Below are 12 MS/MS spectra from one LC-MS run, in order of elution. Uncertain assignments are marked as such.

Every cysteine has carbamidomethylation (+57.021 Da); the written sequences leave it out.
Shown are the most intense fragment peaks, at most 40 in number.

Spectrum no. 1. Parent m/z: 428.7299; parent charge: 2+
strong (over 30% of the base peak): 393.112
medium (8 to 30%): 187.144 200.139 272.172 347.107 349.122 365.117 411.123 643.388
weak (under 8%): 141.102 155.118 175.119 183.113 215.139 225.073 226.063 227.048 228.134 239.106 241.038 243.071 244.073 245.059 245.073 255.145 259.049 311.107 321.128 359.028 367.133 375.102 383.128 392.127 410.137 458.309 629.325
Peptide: unidentified
Observed mass: 855.445 Da

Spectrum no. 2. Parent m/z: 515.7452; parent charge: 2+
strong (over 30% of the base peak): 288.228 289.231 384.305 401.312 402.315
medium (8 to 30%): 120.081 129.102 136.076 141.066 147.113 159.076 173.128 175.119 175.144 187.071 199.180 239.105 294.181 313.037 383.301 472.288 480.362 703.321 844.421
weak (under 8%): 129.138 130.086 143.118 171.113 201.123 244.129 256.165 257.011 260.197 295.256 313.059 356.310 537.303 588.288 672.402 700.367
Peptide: GEGSYGSVFK
Match confidence: good
Calculated mass: 1029.4767 Da | Observed mass: 1029.476 Da
Labelled peaks:
  120.081 imm. F
  129.102 y_1-H2O
  130.086 y_1-NH3
  136.076 imm. Y
  147.113 y_1
  159.076 a_2
  187.071 b_2
  294.181 y_2
  537.303 y_5
  700.367 y_6
  844.421 y_8

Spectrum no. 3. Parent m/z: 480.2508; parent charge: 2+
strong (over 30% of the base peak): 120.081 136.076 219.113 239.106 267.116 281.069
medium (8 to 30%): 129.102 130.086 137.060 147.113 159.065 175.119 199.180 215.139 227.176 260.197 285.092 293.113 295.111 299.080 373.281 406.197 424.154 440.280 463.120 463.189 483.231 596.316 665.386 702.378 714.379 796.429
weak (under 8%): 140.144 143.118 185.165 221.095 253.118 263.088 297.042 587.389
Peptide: YMYEILK
Match confidence: tentative
Alternative assignments: YMYELLK (tentative)
I/L variants: identical fragment masses.
Observed mass: 958.487 Da
Labelled peaks (best match):
  129.102 y_1-H2O
  130.086 y_1-NH3
  136.076 imm. Y
  147.113 y_1
  260.197 y_2
  267.116 a_2
  295.111 b_2
  373.281 y_3
  406.197 internal YEI
  424.154 internal MYE
  665.386 y_5
  796.429 y_6

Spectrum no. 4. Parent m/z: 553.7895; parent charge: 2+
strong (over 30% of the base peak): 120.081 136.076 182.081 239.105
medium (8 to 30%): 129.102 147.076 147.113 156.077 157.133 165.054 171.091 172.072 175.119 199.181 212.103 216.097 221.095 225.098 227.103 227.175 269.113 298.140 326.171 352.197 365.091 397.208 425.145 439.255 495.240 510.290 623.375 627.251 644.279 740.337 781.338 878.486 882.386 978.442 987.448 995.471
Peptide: APEVLLQSSY
Match confidence: firm
Calculated mass: 1105.5655 Da | Observed mass: 1105.564 Da
Labelled peaks:
  136.076 imm. Y
  182.081 y_1
  269.113 y_2
  298.140 b_3
  326.171 internal PEV
  397.208 b_4
  439.255 internal PEVL
  510.290 b_5
  623.375 b_6

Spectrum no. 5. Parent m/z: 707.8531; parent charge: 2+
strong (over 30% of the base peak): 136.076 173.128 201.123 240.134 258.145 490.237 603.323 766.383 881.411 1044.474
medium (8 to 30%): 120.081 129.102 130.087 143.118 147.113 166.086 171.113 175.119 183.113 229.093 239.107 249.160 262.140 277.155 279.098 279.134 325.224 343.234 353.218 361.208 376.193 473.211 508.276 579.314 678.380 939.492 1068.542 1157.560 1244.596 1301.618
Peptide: LGSLYDYINSNR
Match confidence: firm
Calculated mass: 1413.6888 Da | Observed mass: 1413.692 Da
Labelled peaks:
  136.076 imm. Y
  143.118 a_2
  171.113 b_2
  173.128 internal SL-CO
  175.119 y_1
  183.113 internal SL-H2O
  201.123 internal SL
  240.134 b_3-H2O
  249.160 internal LY-CO
  258.145 b_3
  277.155 internal LY
  279.098 internal YD
  353.218 b_4-H2O
  376.193 y_3
  473.211 y_4-NH3
  490.237 y_4
  603.323 y_5
  766.383 y_6
  881.411 y_7
  1044.474 y_8
  1157.560 y_9
  1244.596 y_10
  1301.618 y_11

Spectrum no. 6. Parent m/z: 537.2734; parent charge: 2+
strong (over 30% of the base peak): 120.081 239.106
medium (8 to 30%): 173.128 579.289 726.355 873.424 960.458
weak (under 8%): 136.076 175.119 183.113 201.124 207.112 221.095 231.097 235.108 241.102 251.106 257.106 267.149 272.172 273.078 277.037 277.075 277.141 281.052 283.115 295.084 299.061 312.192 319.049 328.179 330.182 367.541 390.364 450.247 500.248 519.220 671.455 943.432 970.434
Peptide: LSFFEQFR
Match confidence: firm
Calculated mass: 1072.5342 Da | Observed mass: 1072.532 Da
Labelled peaks:
  120.081 imm. F
  173.128 a_2
  175.119 y_1
  183.113 b_2-H2O
  201.124 b_2
  207.112 internal SF-CO
  235.108 internal SF
  330.182 b_3-H2O
  450.247 y_3
  579.289 y_4
  726.355 y_5
  873.424 y_6
  943.432 y_7-NH3
  960.458 y_7

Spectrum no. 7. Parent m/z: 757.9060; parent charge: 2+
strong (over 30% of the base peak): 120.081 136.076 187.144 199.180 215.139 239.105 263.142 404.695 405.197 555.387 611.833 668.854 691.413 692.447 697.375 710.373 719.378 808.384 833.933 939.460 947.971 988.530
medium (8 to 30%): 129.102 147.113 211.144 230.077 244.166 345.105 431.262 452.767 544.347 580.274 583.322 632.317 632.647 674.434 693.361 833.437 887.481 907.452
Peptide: LAQDVTGALEDALAK
Match confidence: tentative
Observed mass: 1513.797 Da
Labelled peaks:
  129.102 y_1-H2O
  147.113 y_1
  887.481 y_9
  988.530 y_10

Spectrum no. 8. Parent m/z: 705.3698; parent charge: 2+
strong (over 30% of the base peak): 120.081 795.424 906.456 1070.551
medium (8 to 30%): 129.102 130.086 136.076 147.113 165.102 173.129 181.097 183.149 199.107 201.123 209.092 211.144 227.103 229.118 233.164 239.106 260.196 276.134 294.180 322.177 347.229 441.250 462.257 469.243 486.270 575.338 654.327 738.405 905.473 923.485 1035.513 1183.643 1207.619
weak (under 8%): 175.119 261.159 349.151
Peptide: EPIFQGYIDSLK
Match confidence: firm
Calculated mass: 1408.7238 Da | Observed mass: 1408.725 Da
Labelled peaks:
  120.081 imm. F
  129.102 y_1-H2O
  130.086 y_1-NH3
  136.076 imm. Y
  147.113 y_1
  173.129 internal SL-CO
  183.149 internal PI-CO
  199.107 a_2
  201.123 internal SL
  209.092 b_2-H2O
  211.144 internal PI
  227.103 b_2
  229.118 internal ID
  233.164 internal IF-CO
  260.196 y_2
  261.159 internal IF
  276.134 internal FQ
  322.177 b_3-H2O
  347.229 y_3
  349.151 internal QGY
  462.257 y_4
  469.243 b_4-H2O
  486.270 internal PIFQ
  575.338 y_5
  654.327 b_6-H2O
  738.405 y_6
  795.424 y_7
  905.473 y_8-H2O
  906.456 y_8-NH3
  923.485 y_8
  1070.551 y_9
  1183.643 y_10

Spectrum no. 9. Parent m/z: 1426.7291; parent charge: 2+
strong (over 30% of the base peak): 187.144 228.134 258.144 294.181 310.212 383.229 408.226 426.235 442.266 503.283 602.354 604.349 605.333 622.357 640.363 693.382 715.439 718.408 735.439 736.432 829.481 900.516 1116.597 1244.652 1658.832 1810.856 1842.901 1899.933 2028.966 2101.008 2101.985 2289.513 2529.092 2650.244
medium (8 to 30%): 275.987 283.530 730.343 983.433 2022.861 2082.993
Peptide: LTINPTIAEGPSPTSEGASEANLVDLQK
Match confidence: good
Calculated mass: 2851.4451 Da | Observed mass: 2851.444 Da
Labelled peaks:
  187.144 a_2
  228.134 internal IN
  258.144 y_2-NH3
  310.212 b_3-H2O
  383.229 internal PTIA
  426.235 internal TINP
  442.266 b_4
  503.283 y_4
  602.354 y_5
  622.357 b_6-H2O
  640.363 b_6
  715.439 y_6
  735.439 b_7-H2O
  736.432 b_7-NH3
  829.481 y_7
  900.516 y_8
  1116.597 y_10
  1244.652 y_12
  1658.832 y_16
  1842.901 y_18
  1899.933 y_19
  2028.966 y_20
  2082.993 y_21-NH3

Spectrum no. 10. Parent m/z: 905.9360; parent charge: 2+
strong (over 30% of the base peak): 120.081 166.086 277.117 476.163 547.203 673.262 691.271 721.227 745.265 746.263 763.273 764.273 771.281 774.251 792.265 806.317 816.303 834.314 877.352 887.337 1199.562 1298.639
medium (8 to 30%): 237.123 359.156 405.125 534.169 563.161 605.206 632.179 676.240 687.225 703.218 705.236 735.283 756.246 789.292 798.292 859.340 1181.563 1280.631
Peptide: AFLSTHPNTETVFEAF
Match confidence: good
Calculated mass: 1809.8574 Da | Observed mass: 1809.857 Da
Labelled peaks:
  120.081 imm. F
  166.086 y_1
  237.123 y_2
  1181.563 b_11-H2O
  1199.562 b_11
  1280.631 b_12-H2O
  1298.639 b_12

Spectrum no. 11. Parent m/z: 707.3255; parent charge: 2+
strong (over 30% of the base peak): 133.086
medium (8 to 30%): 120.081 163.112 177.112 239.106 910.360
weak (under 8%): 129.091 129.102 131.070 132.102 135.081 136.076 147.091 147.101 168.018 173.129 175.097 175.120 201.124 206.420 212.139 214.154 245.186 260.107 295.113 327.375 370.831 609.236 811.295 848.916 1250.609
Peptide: FM[+15.9949]QDASDVMQLL
Match confidence: good
Calculated mass: 1412.6316 Da | Observed mass: 1412.636 Da
Labelled peaks:
  120.081 imm. F
  132.102 y_1
  245.186 y_2
  295.113 b_2
  609.236 b_5
  811.295 b_7
  910.360 b_8

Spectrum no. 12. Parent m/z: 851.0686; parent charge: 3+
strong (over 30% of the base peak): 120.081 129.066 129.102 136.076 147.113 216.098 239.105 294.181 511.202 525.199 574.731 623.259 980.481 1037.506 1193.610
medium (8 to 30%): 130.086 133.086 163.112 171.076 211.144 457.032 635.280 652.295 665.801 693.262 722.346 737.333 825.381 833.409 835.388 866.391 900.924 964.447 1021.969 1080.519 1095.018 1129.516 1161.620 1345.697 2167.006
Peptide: TNFDYLQEVPILTLDVNEDFK plus a calcium ion in place of two protons (+37.947 Da), site not determined
Match confidence: good
Observed mass: 2550.184 Da
Labelled peaks:
  120.081 imm. F
  129.102 y_1-H2O
  130.086 y_1-NH3
  136.076 imm. Y
  147.113 y_1
  211.144 internal PI
  216.098 b_2
  294.181 y_2
  652.295 y_5
  866.391 y_7
  1037.506 y_17++
  1080.519 y_9
  1095.018 y_18++
  1193.610 y_10

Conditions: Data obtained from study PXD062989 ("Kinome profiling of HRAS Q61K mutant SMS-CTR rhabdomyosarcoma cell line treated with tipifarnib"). Sample origin: Homo sapiens. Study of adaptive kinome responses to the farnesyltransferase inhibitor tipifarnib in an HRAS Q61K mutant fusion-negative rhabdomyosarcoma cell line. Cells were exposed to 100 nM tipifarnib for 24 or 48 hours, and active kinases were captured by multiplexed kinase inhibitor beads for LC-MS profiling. Conditions of this sample: strain: SMS-CTR; material: rhabdomyosarcoma cell line; genotype: HRAS Q61K mutant; extract: multiplexed kinase inhibitor bead enrichment. The peptides come from proteins digested with trypsin. Note that the data were acquired on Q Exactive HF with HCD fragmentation.